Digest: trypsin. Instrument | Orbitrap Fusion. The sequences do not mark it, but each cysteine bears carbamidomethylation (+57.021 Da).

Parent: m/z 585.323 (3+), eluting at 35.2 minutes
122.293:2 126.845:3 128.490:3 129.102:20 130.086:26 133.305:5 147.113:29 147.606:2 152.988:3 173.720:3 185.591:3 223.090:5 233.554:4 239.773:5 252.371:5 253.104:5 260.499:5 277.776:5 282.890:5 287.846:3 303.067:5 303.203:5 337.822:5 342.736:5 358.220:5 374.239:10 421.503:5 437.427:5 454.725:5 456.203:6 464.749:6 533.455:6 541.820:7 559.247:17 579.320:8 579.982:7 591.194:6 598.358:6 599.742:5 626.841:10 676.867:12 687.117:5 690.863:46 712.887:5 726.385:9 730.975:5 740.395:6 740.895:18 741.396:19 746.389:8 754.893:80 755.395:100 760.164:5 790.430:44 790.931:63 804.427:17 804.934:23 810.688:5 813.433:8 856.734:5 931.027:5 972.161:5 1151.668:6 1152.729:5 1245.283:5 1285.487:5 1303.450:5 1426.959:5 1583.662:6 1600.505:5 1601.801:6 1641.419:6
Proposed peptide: ASERDLPARLAAEAGVK
Probability: 0.90
Explained intensity: 49%; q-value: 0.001; Order not fixed by the main ion series: A1-D5, P7-E13
Fragment ions: 147.113 [y1], 303.203 [y3], 374.239 [y4], 541.820 [y11^2], 598.358 [y12^2], 559.247 [b5], 690.863 [b13^2], 726.385 [b14^2], 754.893 [b15^2], 804.427 [b16^2], 129.102 [y1-18], 130.086 [y1-17], 579.320 [parent-18^3], 755.395 [b15^2 13C], 804.934 [b16^2 13C]